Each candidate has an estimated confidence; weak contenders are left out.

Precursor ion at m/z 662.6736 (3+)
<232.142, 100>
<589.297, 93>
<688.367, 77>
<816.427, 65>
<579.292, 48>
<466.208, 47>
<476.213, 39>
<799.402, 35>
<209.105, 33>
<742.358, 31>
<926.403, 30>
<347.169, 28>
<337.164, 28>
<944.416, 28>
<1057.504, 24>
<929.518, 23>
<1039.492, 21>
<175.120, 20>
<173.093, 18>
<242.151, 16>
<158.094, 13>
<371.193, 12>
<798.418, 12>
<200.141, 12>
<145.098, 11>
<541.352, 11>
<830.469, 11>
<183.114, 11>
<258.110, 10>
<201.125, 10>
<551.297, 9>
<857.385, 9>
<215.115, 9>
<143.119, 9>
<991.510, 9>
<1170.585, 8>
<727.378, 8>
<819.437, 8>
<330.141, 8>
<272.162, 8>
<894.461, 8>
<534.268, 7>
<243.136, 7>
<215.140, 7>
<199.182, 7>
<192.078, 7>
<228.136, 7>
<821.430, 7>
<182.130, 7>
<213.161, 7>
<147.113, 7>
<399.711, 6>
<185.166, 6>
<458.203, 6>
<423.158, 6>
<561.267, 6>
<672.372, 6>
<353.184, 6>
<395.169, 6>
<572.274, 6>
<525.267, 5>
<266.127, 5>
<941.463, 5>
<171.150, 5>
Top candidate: AHQEIYN(deam)SLLQVLEDGR
Confidence in the match: very strong
Formula: C86H136N24O30
Monoisotopic mass: 1984.9854 Da
Cleavages seen: 15 of 16
Measured neutral mass: 1984.999 Da
Stretches of unproven order: A1-H2
Fragment matches:
<232.142, 100> y(2)+
<589.297, 93> y(5)+
<688.367, 77> y(6)+
<816.427, 65> y(7)+
<579.292, 48> b(5)+
<466.208, 47> b(4)+
<476.213, 39> y(4)+
<799.402, 35> y(7)-NH3+
<209.105, 33> b(2)+
<742.358, 31> b(6)+
<926.403, 30> b(8)-H2O+
<347.169, 28> y(3)+
<337.164, 28> b(3)+
<944.416, 28> b(8)+
<1057.504, 24> b(9)+
<929.518, 23> y(8)+
<1039.492, 21> b(9)-H2O+
<175.120, 20> y(1)+
<173.093, 18> none
<242.151, 16> int LQ
<158.094, 13> y(1)-NH3+
<371.193, 12> int QEI
<798.418, 12> y(7)-H2O+
<200.141, 12> int QV-CO
<145.098, 11> none
<541.352, 11> none
<830.469, 11> none
<183.114, 11> int SL-H2O
<258.110, 10> int QE
<201.125, 10> int SL
<551.297, 9> a(5)+
<857.385, 9> b(7)+
<215.115, 9> y(2)-NH3+
<143.119, 9> none
<991.510, 9> none
<1170.585, 8> b(10)+
<727.378, 8> none
<819.437, 8> none
<330.141, 8> y(3)-NH3+
<272.162, 8> none
<894.461, 8> none
<534.268, 7> none
<243.136, 7> int EI
<215.140, 7> int EI-CO
<199.182, 7> none
<192.078, 7> none
<228.136, 7> int QV
<821.430, 7> none
<182.130, 7> none
<213.161, 7> int VL
<147.113, 7> none
<399.711, 6> y(7)-H2O++
<185.166, 6> int VL-CO
<458.203, 6> y(4)-H2O+
<423.158, 6> none
<561.267, 6> none
<672.372, 6> none
<353.184, 6> int QEI-H2O
<395.169, 6> int HQE
<572.274, 6> y(5)-NH3+
<525.267, 5> none
<266.127, 5> int HQ
<941.463, 5> none
<171.150, 5> none

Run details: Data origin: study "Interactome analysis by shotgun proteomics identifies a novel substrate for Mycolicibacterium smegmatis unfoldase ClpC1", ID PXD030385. Sample from Mycolicibacterium smegmatis MC2 155. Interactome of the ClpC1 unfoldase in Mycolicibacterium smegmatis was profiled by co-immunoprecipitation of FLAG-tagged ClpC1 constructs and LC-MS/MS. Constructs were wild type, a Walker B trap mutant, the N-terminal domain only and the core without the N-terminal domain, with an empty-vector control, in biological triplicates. Sample details: strain: MC2155; treatment: anti-FLAG co-immunoprecipitation. The proteins were cleaved with trypsin. The mass spectrometer was Q Exactive.